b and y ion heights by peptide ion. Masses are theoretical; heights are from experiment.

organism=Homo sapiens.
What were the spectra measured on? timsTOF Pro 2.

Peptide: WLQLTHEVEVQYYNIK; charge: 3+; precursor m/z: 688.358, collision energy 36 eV
300.171=94 [b2]
374.240=37 [y3]
428.229=48 [b3]
537.303=34 [y4]
568.790=63 [b9²⁺]
682.354=20 [b11²⁺]
700.366=64 [y5]
711.357=66 [y11²⁺]
761.880=55 [y12²⁺]
818.422=43 [y13²⁺]
828.425=20 [y6]
882.452=73 [y14²⁺]
908.462=29 [b7]
927.493=32 [y7]
938.994=100 [y15²⁺]
1007.531=22 [b8]
1056.536=24 [y8]
1136.573=56 [b9]
1155.604=71 [y9]
1363.700=67 [b11]
1421.706=7 [y11]

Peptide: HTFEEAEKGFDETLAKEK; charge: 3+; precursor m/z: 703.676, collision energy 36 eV
386.182=52 [b3]
515.225=55 [b4]
569.293=79 [y10²⁺]
588.372=82 [y5]
588.770=57 [b10²⁺]
633.340=55 [y11²⁺]
644.267=50 [b5]
646.283=52 [b11²⁺]
689.419=40 [y6]
710.804=64 [b12²⁺]
715.305=78 [b6]
797.902=48 [y14²⁺]
818.462=9 [y7]
844.347=35 [b7]
853.389=92 [b15²⁺]
917.436=52 [b16²⁺]
933.489=80 [y8]
935.957=100 [y16²⁺]
981.958=64 [b17²⁺]
986.481=55 [y17²⁺]
1080.557=33 [y9]
1137.579=13 [y10]
1265.674=38 [y11]

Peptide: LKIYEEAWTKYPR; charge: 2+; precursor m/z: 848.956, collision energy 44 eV
242.186=100 [b2]
272.172=50 [y2]
355.270=46 [b3]
435.235=58 [y3]
518.334=49 [b4]
563.330=45 [y4]
647.376=48 [b5]
664.378=86 [y5]
776.419=69 [b6]
847.456=52 [b7]
850.457=82 [y6]
921.494=53 [y7]
1033.535=42 [b8]
1050.537=11 [y8]
1179.579=60 [y9]
1262.678=68 [b10]
1342.643=35 [y10]
1425.741=23 [b11]
1455.727=65 [y11]

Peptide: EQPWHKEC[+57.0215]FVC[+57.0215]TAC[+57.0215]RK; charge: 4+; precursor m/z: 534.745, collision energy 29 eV
258.108=70 [b2]
398.184=62 [y6²⁺]
447.718=85 [y7²⁺]
463.245=85 [y3]
468.222=59 [b7²⁺]
534.282=42 [y4]
601.267=54 [y9²⁺]
635.329=77 [y5]
665.789=63 [y10²⁺]
729.836=44 [y11²⁺]
795.360=40 [y6]
798.366=100 [y12²⁺]
891.405=33 [y13²⁺]
894.428=39 [y7]
1041.497=26 [y8]
1201.527=42 [y9]

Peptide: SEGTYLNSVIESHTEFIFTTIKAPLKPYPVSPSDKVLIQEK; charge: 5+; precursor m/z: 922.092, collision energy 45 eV
375.151=39 [b4]
538.214=100 [b5]
578.832=25 [y10²⁺]
622.348=46 [y11²⁺]
630.382=32 [y5]
651.298=31 [b6]
720.409=37 [y13²⁺]
729.451=13 [y6]
765.341=31 [b7]
850.467=57 [y15²⁺]
857.545=24 [y7]
897.913=48 [b16²⁺]
951.442=31 [b9]
972.572=42 [y8]
1019.583=54 [y18²⁺]
1119.149=5 [y20²⁺]
1156.657=28 [y10]
1175.691=28 [y21²⁺]
1243.689=21 [y11]

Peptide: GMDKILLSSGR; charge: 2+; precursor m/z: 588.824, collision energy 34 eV
319.172=23 [y3]
406.204=21 [y4]
432.191=22 [b4]
519.289=39 [y5]
545.275=69 [b5]
632.373=100 [y6]
658.359=26 [b6]
745.457=50 [y7]
771.443=19 [b7]
858.475=26 [b8]
873.552=52 [y8]
988.579=36 [y9]

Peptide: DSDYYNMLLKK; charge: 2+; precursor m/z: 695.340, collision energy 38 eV
275.208=80 [y2]
318.093=61 [b3]
388.292=85 [y3]
481.157=85 [b4]
501.376=58 [y4]
632.416=76 [y5]
644.220=74 [b5]
746.459=79 [y6]
758.263=100 [b6]
889.303=52 [b7]
909.523=75 [y7]
1002.387=79 [b8]
1072.586=54 [y8]
1115.471=25 [b9]
1187.613=73 [y9]

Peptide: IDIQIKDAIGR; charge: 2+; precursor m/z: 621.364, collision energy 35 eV
232.140=24 [y2]
342.202=54 [b3]
345.224=17 [y3]
416.262=57 [y4]
470.261=45 [b4]
531.289=55 [y5]
583.345=39 [b5]
659.383=88 [y6]
772.468=100 [y7]
826.467=28 [b7]
897.504=11 [b8]
900.526=20 [y8]
1010.588=11 [b9]
1013.610=22 [y9]
1128.637=23 [y10]